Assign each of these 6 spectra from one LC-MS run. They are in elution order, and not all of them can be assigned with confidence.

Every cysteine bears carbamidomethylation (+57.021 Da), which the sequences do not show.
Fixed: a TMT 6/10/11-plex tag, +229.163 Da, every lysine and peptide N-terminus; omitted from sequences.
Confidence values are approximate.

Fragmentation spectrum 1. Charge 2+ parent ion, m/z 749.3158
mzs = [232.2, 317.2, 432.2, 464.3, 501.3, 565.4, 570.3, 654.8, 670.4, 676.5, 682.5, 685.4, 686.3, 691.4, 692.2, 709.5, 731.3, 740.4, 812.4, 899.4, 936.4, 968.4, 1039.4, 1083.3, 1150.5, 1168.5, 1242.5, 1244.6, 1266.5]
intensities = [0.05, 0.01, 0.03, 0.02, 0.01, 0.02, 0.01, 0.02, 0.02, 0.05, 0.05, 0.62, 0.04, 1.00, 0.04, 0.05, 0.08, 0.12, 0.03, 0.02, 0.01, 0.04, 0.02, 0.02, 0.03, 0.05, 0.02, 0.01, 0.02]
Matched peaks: 232.2 y2 +GR | 432.2 y4 +AE | 317.2 b1 +S | 464.3 b2 +F | 565.4 b3 +T | 812.4 b5 +CS | 899.4 b6 +S | 1266.5 b9 +S[Phospho]AE | 501.3 y5-H3PO4 | 936.4 y9-H3PO4 | 968.4 b7-H3PO4 | 1039.4 b8-H3PO4 | 1168.5 b9-H3PO4 | 740.4 precursor-H2O^2+
Peptide candidates:
* SFTCSSS[Phospho]AEGR	probable, 95%
Mods: phosphorylation on S7

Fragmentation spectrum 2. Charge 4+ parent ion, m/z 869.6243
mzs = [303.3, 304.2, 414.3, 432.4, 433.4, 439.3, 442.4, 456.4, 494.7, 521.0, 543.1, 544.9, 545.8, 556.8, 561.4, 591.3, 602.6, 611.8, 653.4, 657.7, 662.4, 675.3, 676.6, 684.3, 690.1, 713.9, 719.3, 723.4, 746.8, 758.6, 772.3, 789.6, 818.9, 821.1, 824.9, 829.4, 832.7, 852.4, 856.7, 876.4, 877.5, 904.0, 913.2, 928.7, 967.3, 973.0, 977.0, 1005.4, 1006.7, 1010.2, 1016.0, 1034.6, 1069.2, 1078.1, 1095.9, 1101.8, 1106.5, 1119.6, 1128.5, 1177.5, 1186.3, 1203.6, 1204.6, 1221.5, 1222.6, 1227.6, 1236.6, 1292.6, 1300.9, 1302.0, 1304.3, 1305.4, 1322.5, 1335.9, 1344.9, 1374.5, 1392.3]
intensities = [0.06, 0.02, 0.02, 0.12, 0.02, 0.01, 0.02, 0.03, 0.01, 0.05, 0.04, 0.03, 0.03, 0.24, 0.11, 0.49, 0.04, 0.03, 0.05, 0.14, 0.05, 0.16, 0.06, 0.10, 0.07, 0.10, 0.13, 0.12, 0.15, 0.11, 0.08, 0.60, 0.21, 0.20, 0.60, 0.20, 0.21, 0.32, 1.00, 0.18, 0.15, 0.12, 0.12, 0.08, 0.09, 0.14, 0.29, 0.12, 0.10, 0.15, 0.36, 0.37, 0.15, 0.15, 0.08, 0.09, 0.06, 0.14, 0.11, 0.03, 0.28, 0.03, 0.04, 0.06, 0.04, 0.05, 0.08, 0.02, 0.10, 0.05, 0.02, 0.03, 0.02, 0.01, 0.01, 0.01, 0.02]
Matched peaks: 303.3 y2 +QR | 432.4 y3 +E | 561.4 y4 +E | 675.3 y5 +N | 789.6 y6 +N | 876.4 y7 +S | 1005.4 y8 +E | 1106.5 y9 +T | 1221.5 y10 +D | 1322.5 y11 +T | 442.4 b2 +LV | 456.4 b6^2+ | 521.0 b7^2+ +E | 556.8 b8^2+ +A | 832.7 b13^2+ | 1300.9 b21^2+ | 1203.6 y10-H2O | 1204.6 y10-NH3 | 591.3 b9-H3PO4^2+ | 433.4 y3 iso1 | 1222.6 y10 iso1
Peptide candidates:
* LVPSEREAS[Phospho]PSNSCQDSTDTESNNEEQR	uncertain, 60%
* LVPSEREASPSNS[Phospho]CQDSTDTESNNEEQR	outside chance, 15%
* LVPSEREASPS[Phospho]NSCQDSTDTESNNEEQR	outside chance, 10%
* LVPSEREASPSNSCQDS[Phospho]TDTESNNEEQR	outside chance, 10%
Localization is not certain.

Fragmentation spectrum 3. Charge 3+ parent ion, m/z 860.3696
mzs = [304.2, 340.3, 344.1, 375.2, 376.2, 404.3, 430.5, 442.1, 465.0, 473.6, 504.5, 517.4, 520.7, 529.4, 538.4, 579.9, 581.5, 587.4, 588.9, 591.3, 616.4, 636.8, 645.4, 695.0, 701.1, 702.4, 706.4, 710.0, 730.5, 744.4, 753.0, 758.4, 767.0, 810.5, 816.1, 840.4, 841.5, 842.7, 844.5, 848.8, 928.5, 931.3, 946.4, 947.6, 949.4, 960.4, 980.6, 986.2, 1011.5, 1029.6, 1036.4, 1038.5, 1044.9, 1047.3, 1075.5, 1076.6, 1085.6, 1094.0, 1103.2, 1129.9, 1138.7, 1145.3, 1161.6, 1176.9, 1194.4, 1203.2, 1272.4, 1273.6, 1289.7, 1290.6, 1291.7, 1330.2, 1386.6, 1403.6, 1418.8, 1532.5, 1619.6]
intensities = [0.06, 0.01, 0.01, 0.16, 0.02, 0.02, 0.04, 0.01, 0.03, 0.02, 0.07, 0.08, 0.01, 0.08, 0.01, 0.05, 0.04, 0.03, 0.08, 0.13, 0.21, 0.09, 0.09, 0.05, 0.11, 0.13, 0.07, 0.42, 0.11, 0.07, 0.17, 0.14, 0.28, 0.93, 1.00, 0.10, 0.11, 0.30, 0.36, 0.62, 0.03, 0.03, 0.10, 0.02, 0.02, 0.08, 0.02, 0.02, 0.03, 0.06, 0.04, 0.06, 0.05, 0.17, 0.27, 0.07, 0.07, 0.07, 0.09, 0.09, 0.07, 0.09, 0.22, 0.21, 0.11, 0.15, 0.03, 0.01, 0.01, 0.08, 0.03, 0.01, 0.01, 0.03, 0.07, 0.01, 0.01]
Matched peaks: 304.2 y2 +ER | 375.2 y3 +A | 591.3 y5 +SE | 706.4 y6 +D | 960.4 y8 +SS[Phospho] | 1047.3 y9 +S | 1161.6 y10 +N | 581.5 y10^2+ | 645.4 y11^2+ +Q | 1403.6 y12 +N | 702.4 y12^2+ | 753.0 y13^2+ +T | 404.3 b2 +SS | 517.4 b3 +L | 616.4 b4 +V | 730.5 b5 +N | 1075.5 b8 +ESE | 588.9 b9^2+ +T | 1290.6 b10 +N | 1418.8 b11 +Q | 710.0 b11^2+ | 767.0 b12^2+ +N | 810.5 b13^2+ +S | 1038.5 b17^2+ | 1103.2 b18^2+ +E | 1138.7 b19^2+ +A | 1203.2 b20^2+ +E | 949.4 y9-H3PO4 | 841.5 b6-H2O | 701.1 b11-H2O^2+ | 1094.0 b18-H2O^2+ | 946.4 b7 or b16-H3PO4^2+ | 1076.6 b8 iso1 | 1291.7 b10 iso1
Peptide candidates:
* SSLVNESETNQNSSS[Phospho]DSEAER	uncertain, 60%
* SSLVNESETNQNSS[Phospho]SDSEAER	outside chance, 35%
Localization is not certain.

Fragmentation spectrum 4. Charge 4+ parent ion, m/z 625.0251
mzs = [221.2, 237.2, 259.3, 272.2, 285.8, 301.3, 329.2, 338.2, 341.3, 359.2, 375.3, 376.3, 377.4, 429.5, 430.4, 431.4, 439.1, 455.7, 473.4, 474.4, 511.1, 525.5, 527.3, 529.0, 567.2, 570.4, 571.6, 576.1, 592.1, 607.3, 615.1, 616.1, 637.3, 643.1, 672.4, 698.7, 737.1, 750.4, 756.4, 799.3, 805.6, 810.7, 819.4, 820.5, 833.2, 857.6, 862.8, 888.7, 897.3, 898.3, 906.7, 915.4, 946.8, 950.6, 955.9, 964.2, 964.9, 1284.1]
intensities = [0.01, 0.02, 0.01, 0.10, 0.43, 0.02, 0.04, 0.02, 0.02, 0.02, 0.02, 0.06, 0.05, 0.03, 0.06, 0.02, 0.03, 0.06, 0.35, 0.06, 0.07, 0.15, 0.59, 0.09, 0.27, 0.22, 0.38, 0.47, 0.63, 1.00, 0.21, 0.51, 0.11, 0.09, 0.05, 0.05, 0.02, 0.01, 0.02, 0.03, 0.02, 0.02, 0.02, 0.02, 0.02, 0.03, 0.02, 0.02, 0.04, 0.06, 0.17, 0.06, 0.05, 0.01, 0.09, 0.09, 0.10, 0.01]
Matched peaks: 376.3 y1 +K | 473.4 y2 +P | 237.2 y2^2+ | 570.4 y3 +P | 285.8 y3^2+ | 329.2 y4^2+ +S | 672.4 y10^2+ | 737.1 y11^2+ +E | 799.3 b12^2+ | 359.2 y1-NH3 | 529.0 b8-H3PO4^2+ | 915.4 b15-H3PO4^2+ | 527.3 a3 | 955.9 b15-H2O^2+ or b15-NH3^2+ | 964.2 b16-H3PO4^2+ or b15^2+ | 474.4 y2 iso1
Peptide candidates:
* SAS[Phospho]SDTS[Phospho]EELNSQDSPPK	outside chance, 20%
* SASS[Phospho]DTS[Phospho]EELNSQDSPPK	outside chance, 20%
* S[Phospho]ASSDTS[Phospho]EELNSQDSPPK	outside chance, 10%
* SAS[Phospho]S[Phospho]DTSEELNSQDSPPK	outside chance, 10%
Localization is not certain.

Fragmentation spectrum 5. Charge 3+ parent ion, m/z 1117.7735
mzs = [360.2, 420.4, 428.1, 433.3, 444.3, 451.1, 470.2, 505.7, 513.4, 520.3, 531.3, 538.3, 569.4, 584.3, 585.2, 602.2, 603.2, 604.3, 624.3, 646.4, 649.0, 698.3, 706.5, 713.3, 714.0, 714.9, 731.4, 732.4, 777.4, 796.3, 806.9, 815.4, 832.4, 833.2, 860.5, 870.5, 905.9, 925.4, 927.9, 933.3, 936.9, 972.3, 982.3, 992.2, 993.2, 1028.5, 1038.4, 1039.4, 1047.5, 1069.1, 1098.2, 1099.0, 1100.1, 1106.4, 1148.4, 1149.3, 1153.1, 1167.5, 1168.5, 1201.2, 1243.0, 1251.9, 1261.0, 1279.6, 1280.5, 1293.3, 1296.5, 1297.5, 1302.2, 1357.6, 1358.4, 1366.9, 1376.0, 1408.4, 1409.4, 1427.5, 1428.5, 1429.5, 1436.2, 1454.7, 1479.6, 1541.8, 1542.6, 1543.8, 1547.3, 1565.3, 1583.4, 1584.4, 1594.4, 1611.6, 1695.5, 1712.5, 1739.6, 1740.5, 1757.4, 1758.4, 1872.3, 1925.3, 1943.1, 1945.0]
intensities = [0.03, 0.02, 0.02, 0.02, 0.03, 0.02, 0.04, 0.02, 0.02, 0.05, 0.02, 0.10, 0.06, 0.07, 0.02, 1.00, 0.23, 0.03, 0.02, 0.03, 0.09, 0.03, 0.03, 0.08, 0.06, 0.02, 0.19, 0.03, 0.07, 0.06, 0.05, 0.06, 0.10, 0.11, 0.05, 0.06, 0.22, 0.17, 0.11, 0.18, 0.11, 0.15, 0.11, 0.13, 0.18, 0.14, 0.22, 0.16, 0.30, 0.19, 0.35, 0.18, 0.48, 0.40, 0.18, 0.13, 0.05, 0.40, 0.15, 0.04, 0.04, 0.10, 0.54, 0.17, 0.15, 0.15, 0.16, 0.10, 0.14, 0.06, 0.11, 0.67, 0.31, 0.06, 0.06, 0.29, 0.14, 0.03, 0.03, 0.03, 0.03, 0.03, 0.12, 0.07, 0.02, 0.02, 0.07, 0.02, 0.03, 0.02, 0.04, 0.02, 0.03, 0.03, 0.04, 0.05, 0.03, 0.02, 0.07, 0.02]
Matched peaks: 602.2 y5 | 832.4 y7 +TE | 933.3 y8 +T | 1047.5 y9 +N | 1148.4 y10 +T | 1408.4 y12 +EM | 1479.6 y13 +A | 1028.5 y18^2+ | 796.3 b5 | 925.4 b6 +E | 1038.4 b7 +L | 1167.5 b8 +E | 1296.5 b9 +E | 1427.5 b10 +M | 1542.6 b11 +D | 936.9 b14^2+ +SQD | 972.3 b15^2+ +A | 1153.1 b18^2+ +EMT | 1261.0 b20^2+ +NT | 1376.0 b22^2+ +TE | 713.3 y6-H2O | 470.2 b3-H3PO4 | 569.4 b4-H3PO4 | 698.3 b5-H3PO4 | 1611.6 b12-H2O | 927.9 b14-H2O^2+ | 1302.2 b21-H2O^2+ | 731.4 y6 or y13-H2O^2+ | 1279.6 y11 or b9-NH3 | 603.2 y5 iso1 | 1039.4 b7 iso1 | 1149.3 y10 iso1 | 1168.5 b8 iso1 | 1297.5 b9 iso1 | 1409.4 y12 iso1 | 1428.5 b10 iso1 | 1543.8 b11 iso1
Peptide candidates:
* GNS[Phospho]VEELEEMDSQDAEMTNTTEPM[Oxidation]DHS	secure, 98%
Mods: phosphorylation on S3 and oxidation on M24

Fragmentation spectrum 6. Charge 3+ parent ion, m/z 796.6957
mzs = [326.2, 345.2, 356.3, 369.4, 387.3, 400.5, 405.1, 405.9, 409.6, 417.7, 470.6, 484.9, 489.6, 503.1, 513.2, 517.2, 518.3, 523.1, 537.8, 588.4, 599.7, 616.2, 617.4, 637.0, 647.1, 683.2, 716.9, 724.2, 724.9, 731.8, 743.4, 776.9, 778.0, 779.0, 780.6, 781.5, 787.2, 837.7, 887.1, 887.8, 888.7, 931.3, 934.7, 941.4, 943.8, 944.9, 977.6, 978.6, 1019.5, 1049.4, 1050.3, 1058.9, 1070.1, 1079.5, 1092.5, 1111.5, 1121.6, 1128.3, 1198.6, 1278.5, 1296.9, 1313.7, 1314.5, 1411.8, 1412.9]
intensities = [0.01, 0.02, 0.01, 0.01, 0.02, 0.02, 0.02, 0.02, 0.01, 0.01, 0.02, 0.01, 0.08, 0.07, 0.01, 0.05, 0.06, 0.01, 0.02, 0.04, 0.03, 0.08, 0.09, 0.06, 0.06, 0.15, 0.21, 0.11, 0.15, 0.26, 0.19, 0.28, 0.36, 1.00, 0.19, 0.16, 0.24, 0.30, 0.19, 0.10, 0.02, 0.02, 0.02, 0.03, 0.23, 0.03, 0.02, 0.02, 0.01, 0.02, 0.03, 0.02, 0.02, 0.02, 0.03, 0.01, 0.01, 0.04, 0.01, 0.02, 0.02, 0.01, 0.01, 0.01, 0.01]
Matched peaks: 503.1 y4 | 616.2 y5 +L | 941.4 y8 +IIV | 517.2 b3 +TSV | 588.4 b4 +A | 977.6 b7 +TQC | 1092.5 b8 +D | 724.2 b11^2+ +PEE | 780.6 b12^2+ +I | 837.7 b13^2+ +I | 887.1 b14^2+ +V | 943.8 b15^2+ +L | 1128.3 b18^2+ +SDS[Phospho] | 405.1 y4-H3PO4 | 518.3 y5-H3PO4 | 617.4 y6-H3PO4 | 1198.6 y11-H3PO4 | 1313.7 y12-H3PO4 | 978.6 b7 iso1
Peptide candidates:
* TSVATQCDPEEIIVLSDS[Phospho]D	favoured, 70%
* TSVATQCDPEEIIVLS[Phospho]DSD	outside chance, 20%
Localization is not certain.

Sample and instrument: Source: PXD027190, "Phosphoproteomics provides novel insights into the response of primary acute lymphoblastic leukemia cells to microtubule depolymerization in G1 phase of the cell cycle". The biological source of the sample is Homo sapiens. The study asks which protein expression and phosphorylation changes follow microtubule depolymerization by vincristine in G1-phase primary acute lymphoblastic leukemia cells. Elutriated G1 cells were treated with vehicle or vincristine for 12 h, with or without palbociclib pretreatment to block death induction, in biological triplicate and measured by TMT-multiplexed phosphoproteomics and total proteomics. Conditions of this sample: strain: ALL-5 primary acute lymphoblastic leukemia cells; material: cells (G1 phase, elutriated); health: acute lymphoblastic leukemia; medium: Iscove's Modified Dulbecco's Medium with supplements; extract: phosphopeptide enriched (TiO2 and Fe-NTA). enzyme=trypsin. Spectra were acquired on Orbitrap Fusion Lumos. Expect fragment mass errors of up to 0.5 m/z.